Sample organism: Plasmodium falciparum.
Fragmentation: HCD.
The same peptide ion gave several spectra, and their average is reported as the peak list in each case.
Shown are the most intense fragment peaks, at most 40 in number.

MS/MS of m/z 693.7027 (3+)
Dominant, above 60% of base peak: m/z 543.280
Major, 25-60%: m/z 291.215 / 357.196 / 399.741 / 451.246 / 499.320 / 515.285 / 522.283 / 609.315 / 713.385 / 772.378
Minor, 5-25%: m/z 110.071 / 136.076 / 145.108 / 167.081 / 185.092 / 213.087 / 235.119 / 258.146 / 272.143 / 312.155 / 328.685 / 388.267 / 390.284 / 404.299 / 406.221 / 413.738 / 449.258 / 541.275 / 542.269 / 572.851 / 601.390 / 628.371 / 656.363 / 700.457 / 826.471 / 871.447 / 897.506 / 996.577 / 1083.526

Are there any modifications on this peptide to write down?
Yes, it bears an iTRAQ 4-plex tag on the N-terminus, carbamidomethylation on C16 and an iTRAQ 4-plex tag on K17.

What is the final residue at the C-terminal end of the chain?
That is lysine (K).

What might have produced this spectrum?
(itraq4)-GFGHIGIAVPDVYSAC(cam)K(itraq4)
Certainty: 0.99

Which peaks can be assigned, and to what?
H immonium at 110.071, Y immonium at 136.076, tag ion at 145.108, int(PD-CO) at 185.092, int(PD) at 213.087, b4++ at 272.143, y1 at 291.215, int(VPD) at 312.155, b5++ at 328.685, b6++ at 357.196, b3 at 406.221, b7++ at 413.738, b8++ at 449.258, y2 at 451.246, a4 at 515.285, y3 at 522.283, y8++ at 542.269, b4 at 543.280, y4 at 609.315, a5 at 628.371, b5 at 656.363, b6 at 713.385, y5 at 772.378, b7 at 826.471, y6 at 871.447, b8 at 897.506, b9 at 996.577, y8 at 1083.526

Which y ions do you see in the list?
y1, y2, y3, y4, y5, y6 and y8.

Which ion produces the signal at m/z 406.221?
m/z 406.221 is b3: the first 3 residues (GFG), charge 1+.

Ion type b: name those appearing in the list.
b3, b4, b5, b6, b7, b8 and b9.